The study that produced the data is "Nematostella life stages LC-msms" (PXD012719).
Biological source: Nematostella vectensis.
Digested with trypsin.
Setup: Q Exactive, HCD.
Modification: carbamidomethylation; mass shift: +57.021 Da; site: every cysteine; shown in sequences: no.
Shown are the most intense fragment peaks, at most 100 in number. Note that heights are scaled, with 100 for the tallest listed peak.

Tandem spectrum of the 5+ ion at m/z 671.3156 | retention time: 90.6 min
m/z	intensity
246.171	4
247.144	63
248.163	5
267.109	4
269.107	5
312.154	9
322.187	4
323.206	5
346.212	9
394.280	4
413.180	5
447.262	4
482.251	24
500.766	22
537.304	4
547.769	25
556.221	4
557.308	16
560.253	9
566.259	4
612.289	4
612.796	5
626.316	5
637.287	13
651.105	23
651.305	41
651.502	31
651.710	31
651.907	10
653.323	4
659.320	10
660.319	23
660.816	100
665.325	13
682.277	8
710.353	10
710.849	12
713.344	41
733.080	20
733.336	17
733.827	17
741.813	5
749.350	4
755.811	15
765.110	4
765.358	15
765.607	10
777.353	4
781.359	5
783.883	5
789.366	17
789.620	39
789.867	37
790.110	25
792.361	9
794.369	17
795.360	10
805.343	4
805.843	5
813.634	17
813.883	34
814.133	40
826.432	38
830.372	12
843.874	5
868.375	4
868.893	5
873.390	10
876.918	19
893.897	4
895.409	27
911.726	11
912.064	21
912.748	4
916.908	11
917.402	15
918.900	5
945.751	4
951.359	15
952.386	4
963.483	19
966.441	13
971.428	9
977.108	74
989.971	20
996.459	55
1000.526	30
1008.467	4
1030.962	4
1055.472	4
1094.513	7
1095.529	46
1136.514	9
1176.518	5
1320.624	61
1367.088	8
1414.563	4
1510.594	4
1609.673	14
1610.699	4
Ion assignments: y_2 = 248.163 | y_5 = 626.316 | y_6 = 713.344 | y_7 = 826.432 | y_8 = 963.483 | y_8(2+) = 482.251 | y_9 = 1094.513 | y_9(2+) = 547.769 | y_10(2+) = 612.289 | y_11 = 1320.624 | y_11(2+) = 660.816 | y_12(2+) = 710.353 | y_13(2+) = 783.883 | y_14(2+) = 876.918 | y_16(2+) = 989.971 | y_16(3+) = 660.319 | y_20(3+) = 830.372 | y_21(3+) = 873.390 | y_22(2+) = 1367.088 | y_22(3+) = 911.726 | y_24(3+) = 977.108 | y_27(5+) = 651.105 | b_15(2+) = 893.897 | b_14-NH3(2+) = 792.361 | b_17-NH3(2+) = 1008.467 | internal-PVD = 312.154 | internal-PPK = 323.206 | internal-PEW = 413.180 | internal-PKPVD = 537.304 | internal-PVDED = 556.221 | internal-PEWF = 560.253 | internal-PEWFV = 659.320 | y_10(2+) M+1 = 612.796 | y_27(5+) M+1 = 651.305 | y_27(5+) M+2 = 651.502 | y_12(2+) M+1 = 710.849 | y_22(3+) M+1 = 912.064
Peptide call: TPPKPVDEDEEHPEWFVPEMHLSNYTTK
P(correct): 0.99
Modifications: none | Error: +0.7 ppm | Bonds covered: 17 of 27 | Protein: Uncharacterized protein (NEMVEDRAFT_v1g70038, A7S7J2) | Precursor neutral mass: 3351.542 Da